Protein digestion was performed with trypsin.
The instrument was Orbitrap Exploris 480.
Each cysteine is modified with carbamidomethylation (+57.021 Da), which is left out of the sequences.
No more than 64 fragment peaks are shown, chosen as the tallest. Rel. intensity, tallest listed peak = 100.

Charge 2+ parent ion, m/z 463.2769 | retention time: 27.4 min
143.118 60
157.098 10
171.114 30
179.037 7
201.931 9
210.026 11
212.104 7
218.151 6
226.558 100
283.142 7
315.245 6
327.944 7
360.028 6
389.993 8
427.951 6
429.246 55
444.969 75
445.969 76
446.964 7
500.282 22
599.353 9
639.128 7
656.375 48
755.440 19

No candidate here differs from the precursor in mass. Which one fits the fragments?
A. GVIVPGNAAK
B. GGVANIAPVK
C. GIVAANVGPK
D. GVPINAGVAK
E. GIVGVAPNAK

Answer: E
Matches among the b and y ions: 3 for A, 0 for B, 3 for C, 2 for D and 7 for E.

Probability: 99%
Interpreted peaks: 218.151: y2; 429.246: y4; 500.282: y5; 599.353: y6; 656.375: y7; 755.440: y8; 171.114: b2; 143.118: a2; 157.098: int VG; 212.104: int PN; 283.142: int APN